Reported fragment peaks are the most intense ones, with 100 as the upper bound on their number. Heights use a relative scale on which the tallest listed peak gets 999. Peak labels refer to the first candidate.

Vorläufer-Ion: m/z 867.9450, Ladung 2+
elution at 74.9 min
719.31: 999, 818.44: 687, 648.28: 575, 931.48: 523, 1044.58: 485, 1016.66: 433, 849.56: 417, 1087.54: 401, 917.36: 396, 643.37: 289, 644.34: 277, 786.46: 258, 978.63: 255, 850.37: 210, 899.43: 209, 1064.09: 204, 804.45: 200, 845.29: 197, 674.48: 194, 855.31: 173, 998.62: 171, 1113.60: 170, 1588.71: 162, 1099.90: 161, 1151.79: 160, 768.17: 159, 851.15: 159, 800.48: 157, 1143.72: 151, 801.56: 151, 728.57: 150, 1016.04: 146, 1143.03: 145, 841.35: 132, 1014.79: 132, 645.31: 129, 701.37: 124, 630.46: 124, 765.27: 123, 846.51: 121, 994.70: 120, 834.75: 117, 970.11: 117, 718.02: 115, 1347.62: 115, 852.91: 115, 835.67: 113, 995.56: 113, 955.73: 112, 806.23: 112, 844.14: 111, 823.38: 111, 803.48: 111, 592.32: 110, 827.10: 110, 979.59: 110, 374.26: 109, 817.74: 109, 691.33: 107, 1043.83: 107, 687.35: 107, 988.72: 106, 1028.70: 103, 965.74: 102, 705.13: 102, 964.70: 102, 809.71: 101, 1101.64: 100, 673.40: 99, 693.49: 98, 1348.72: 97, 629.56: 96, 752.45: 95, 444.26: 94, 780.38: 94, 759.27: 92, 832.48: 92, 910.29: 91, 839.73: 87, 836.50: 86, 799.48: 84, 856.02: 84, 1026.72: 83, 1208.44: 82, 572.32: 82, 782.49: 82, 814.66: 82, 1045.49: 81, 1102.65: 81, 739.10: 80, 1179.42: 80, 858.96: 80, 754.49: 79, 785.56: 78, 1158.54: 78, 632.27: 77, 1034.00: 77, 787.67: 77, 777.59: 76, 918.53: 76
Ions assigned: 648.28 -> y6; 719.31 -> y7 +A; 818.44 -> y8 +V; 931.48 -> y9 +L; 1044.58 -> y10 +I; 1143.72 -> y11 +V; 572.32 -> y11++; 592.32 -> b5; 691.33 -> b6 +V; 804.45 -> b7 +I; 917.36 -> b8 +L; 1016.66 -> b9 +V; 1087.54 -> b10 +A; 1588.71 -> b15; 673.40 -> b6-H2O; 786.46 -> b7-H2O; 899.43 -> b8-H2O; 998.62 -> b9-H2O; 858.96 -> precursor-H2O++; 918.53 -> b8 13C; 1045.49 -> y10 13C
Possible peptides:
  VTFDEVILVAN[Deamidated]GDDVK (0.75)
  another sequence or form (0.25)

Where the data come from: Peptides were produced with trypsin as the protease. The peptide ions were fragmented by CID; the mass spectrometer was LTQ Orbitrap Velos. Fragments were measured at unit resolution, so match them within 0.5 m/z.